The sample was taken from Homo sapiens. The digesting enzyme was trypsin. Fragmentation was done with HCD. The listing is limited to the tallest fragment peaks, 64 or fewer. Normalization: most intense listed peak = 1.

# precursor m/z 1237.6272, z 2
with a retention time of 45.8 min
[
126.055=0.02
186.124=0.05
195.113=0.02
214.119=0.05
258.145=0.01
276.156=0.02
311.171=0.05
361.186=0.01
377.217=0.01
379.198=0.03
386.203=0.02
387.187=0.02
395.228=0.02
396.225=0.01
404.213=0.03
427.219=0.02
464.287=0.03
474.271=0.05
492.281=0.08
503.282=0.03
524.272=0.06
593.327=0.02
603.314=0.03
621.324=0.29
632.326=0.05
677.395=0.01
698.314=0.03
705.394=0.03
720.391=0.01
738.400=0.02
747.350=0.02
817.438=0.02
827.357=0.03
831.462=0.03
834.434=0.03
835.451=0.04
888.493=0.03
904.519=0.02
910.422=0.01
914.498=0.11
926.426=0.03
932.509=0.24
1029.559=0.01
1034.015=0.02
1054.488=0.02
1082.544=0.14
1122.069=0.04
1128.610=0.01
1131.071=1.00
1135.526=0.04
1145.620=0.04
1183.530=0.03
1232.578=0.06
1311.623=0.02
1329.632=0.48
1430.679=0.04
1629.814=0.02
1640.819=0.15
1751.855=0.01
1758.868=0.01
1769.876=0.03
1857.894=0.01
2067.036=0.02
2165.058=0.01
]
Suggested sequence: NVPPPSIEPLTPPPQYDEVQEK
Match confidence: confident, 99%
Lower-ranked matches: none
Monoisotopic mass: 2473.2377 Da
Precursor mass error: +0.9 ppm
Explained intensity: 77%
Backbone bonds with an ion: 15 of 21
Source protein: Transmembrane protein 51 (TMEM51, Q9NW97)
Residues: 224-245
Taxon: Homo sapiens
Order not fixed by the main ion series: N1-V2, P5-I7, P9-L10, P14-Q15, E21-K22
Annotated peaks: 1131.071 is y20 2+; 1329.632 is y11; 621.324 is int(PPPSIE); 1640.819 is y14; 1082.544 is y19 2+; 492.281 is int(PPPSI); 1232.578 is y10; 524.272 is int(PPSIE); 186.124 is a2; 214.119 is b2; 632.326 is y5; 311.171 is b3; 1135.526 is y9; 1430.679 is y12; 1122.069 is y20-H2O 2+; 1145.620 is b11; 404.213 is y3; 503.282 is y4; 705.394 is b7; 698.314 is int(PPPQYD); 379.198 is int(PPPS); 834.434 is b8; 386.203 is y3-H2O; 387.187 is y3-NH3; 427.219 is int(PSIE); 1311.623 is y11-H2O; 747.350 is y6; 195.113 is int(PP); 395.228 is int(PPSI); 1034.015 is y18 2+; 276.156 is y2; 2067.036 is y18; 910.422 is y7; 677.395 is a7; 258.145 is y2-H2O; 1751.855 is y15-H2O